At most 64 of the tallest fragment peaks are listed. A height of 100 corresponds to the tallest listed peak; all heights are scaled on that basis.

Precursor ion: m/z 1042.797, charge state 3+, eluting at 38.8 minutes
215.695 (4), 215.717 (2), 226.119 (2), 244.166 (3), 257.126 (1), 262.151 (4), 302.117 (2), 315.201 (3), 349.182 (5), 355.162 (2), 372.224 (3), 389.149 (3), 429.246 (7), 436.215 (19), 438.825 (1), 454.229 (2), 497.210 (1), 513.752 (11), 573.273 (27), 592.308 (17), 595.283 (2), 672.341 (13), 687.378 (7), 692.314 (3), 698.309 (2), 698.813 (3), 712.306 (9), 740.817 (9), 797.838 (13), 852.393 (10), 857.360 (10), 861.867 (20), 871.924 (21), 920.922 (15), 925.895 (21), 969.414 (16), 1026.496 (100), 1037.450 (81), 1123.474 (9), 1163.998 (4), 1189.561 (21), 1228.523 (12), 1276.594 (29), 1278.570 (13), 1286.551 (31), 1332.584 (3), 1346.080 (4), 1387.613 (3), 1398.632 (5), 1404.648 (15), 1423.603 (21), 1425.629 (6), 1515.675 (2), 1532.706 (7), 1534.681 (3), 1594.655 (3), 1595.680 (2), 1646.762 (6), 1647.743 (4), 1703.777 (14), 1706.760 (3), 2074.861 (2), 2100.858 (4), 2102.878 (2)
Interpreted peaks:
y2 +SR	262.151
y3 +S	349.182
y4 +S	436.215
y5 +H	573.273
y6 +V	672.341
y9 +PQE	1026.496
y9^2+	513.752
y10 +Y	1189.561
y10^2+	595.283
y11 +S	1276.594
y12 +Q	1404.648
y13 +Q	1532.706
y14 +N	1646.762
y15 +G	1703.777
y15^2+	852.393
y16^2+ +H	920.922
b2 +(+42.01)-MQ	302.117
b3 +S	389.149
b5 +FR	692.314
b9	1123.474
b10 +Y	1286.551
b11 +H	1423.603
b11^2+	712.306
b12^2+ +G	740.817
b13 +N	1594.655
b13^2+	797.838
b14^2+ +Q	861.867
b15^2+ +Q	925.895
b16^2+ +S	969.414
b22^2+	1346.080
y12-17	1387.613
y13-17	1515.675
y18-17^2+	1037.450
int. PQ	226.119
int. QQ	257.126
int. PQE	355.162
int. PQEV	454.229
First choice: (+42.01)-MQSFREQSSYHGNQQSYPQEVHSSSR
Reliability: 99%
Also possible: none found
Modified residues: acetylation on the N-terminus
Formula: C130H192N42O47S
Calculated monoisotopic mass: 3125.3646 Da
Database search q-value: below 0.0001
Protein: Transcription factor 20 (Tcf20, Q9EPQ8)
Species: Mus musculus
Neutral mass: 3125.369 Da

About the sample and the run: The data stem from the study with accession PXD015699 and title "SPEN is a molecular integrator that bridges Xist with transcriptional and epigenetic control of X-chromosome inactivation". The analysed material came from Mus musculus. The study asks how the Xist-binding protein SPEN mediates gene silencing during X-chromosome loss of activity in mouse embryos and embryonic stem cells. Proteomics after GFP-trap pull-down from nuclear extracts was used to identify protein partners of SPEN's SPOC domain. Sample conditions: material: nuclear extract; extract: GFP-trap immunoprecipitate. Proteins were cut into peptides with trypsin. MS/MS on Q Exactive HF-X, fragmentation by HCD.